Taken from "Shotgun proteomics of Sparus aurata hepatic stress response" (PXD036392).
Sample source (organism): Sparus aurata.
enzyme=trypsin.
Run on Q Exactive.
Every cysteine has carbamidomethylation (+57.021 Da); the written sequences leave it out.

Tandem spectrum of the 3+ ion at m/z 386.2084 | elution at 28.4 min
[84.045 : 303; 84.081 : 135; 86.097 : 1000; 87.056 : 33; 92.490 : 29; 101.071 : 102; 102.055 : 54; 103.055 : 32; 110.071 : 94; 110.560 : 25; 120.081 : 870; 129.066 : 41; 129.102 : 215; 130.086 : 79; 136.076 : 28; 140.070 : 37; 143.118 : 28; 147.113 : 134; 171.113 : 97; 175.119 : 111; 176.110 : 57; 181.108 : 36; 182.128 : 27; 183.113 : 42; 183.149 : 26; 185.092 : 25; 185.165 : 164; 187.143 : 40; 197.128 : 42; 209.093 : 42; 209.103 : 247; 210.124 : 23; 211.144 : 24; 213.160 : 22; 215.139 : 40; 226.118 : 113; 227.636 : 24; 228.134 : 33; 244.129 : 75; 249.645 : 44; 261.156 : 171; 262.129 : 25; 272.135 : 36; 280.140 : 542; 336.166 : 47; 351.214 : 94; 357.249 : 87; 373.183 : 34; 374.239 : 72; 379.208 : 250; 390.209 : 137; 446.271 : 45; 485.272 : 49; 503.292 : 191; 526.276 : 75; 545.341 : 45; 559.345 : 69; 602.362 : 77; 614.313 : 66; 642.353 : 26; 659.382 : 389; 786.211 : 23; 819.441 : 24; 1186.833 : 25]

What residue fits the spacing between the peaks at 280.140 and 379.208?
Gap: 99.068 | Match: valine (V) | Residue mass: 99.068

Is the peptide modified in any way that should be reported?
No modifications to list.

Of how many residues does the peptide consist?
10 residues long.

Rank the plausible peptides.
1) AHAVFQEINK (prob. 0.99)

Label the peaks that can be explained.
84.045 (Imm-E-H2O) | 84.081 (Imm-K-NH3) | 86.097 (Imm-L/I) | 87.056 (Imm-N) | 101.071 (Imm-Q) | 102.055 (Imm-E) | 110.071 (Imm-H) | 120.081 (Imm-F) | 129.102 (y1-H2O) | 130.086 (y1-NH3) | 143.118 (internal AV-CO) | 147.113 (y1) | 171.113 (internal AV) | 181.108 (a2) | 209.103 (b2) | 228.134 (internal IN) | 244.129 (y2-NH3) | 261.156 (y2) | 262.129 (b3-H2O) | 280.140 (b3) | 351.214 (a4) | 374.239 (y3) | 379.208 (b4) | 485.272 (y4-H2O) | 526.276 (b5) | 614.313 (y5-NH3)

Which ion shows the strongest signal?
m/z 86.097 is identified as Imm-L/I, representing the immonium ion of leucine or isoleucine.

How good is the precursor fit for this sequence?
The m/z calculates to 386.2085, so the error is -0.2 ppm.

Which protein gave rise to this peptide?
Podocan (PODN, A0A671UXV2), residues 14 to 23.